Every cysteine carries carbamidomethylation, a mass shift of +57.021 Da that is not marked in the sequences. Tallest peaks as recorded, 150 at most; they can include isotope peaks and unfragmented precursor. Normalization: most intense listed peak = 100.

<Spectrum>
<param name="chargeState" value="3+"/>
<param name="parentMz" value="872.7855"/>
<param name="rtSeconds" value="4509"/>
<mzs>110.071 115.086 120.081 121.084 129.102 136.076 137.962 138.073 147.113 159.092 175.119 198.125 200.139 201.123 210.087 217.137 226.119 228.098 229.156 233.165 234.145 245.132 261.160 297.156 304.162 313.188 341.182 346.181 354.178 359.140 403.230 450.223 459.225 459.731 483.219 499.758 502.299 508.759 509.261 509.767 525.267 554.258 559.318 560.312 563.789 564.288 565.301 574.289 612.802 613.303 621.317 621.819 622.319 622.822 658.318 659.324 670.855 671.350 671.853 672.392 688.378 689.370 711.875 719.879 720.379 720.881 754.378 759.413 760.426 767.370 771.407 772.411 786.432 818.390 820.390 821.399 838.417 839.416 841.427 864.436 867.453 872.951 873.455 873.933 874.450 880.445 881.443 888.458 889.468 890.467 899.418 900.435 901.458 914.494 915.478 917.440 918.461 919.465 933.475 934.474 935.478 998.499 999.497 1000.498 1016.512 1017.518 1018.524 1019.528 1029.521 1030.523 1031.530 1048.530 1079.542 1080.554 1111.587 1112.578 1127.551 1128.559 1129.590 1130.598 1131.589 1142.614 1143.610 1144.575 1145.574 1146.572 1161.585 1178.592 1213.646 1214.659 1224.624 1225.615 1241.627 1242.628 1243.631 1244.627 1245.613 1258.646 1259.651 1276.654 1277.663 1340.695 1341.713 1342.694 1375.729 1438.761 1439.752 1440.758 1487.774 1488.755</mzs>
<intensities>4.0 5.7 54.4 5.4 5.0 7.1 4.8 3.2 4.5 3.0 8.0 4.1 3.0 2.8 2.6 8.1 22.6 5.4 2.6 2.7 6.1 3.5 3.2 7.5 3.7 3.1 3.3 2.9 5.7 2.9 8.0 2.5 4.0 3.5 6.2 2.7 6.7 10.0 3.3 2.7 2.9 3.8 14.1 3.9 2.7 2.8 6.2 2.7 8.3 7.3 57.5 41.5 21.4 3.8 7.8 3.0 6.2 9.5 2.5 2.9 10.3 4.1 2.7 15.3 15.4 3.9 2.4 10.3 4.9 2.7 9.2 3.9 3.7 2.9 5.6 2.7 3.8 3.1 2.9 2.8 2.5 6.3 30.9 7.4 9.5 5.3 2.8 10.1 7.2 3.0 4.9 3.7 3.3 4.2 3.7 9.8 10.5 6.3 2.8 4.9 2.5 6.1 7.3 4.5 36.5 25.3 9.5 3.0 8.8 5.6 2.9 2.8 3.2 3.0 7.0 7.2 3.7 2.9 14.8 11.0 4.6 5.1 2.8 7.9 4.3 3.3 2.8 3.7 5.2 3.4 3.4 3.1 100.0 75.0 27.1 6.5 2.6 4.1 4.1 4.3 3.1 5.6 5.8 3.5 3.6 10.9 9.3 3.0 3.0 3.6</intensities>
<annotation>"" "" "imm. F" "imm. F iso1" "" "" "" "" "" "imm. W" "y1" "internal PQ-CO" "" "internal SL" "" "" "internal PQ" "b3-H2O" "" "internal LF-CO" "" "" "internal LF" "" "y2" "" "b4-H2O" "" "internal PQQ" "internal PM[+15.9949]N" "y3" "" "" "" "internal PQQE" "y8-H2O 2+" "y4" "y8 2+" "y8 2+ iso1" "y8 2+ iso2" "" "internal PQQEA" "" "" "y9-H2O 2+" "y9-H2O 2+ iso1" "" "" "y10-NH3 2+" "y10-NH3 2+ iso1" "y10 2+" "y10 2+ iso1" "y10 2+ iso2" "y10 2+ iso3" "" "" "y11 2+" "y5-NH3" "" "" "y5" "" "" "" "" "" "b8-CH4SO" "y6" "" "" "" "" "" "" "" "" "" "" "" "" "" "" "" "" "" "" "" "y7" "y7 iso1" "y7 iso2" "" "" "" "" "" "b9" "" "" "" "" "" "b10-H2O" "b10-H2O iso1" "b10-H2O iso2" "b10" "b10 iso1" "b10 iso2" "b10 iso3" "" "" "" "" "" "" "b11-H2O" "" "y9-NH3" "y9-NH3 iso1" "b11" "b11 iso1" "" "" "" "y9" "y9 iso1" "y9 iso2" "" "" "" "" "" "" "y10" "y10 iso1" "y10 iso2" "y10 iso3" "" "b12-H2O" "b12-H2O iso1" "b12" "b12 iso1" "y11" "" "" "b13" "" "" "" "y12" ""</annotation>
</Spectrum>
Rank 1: ASSLPM[+15.9949]NTVVLFVPQQEAWVVER
Assignment confidence: probable
Molecular formula: C118H186N30O35S | Precursor error: -2.7 ppm | Matched intensity: 64% | Bond coverage: 14 of 22 | Observed mass: 2615.335 Da | Order not shown by the fragments: A1-V9

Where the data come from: Taxonomy: Scophthalmus maximus. Experimental condition: material: liver lipid droplets; time: 48 hours post-injection; treatment: PBS injection (control). Protease for the digest: trypsin. The instrument was Q Exactive HF, and the fragmentation method was HCD.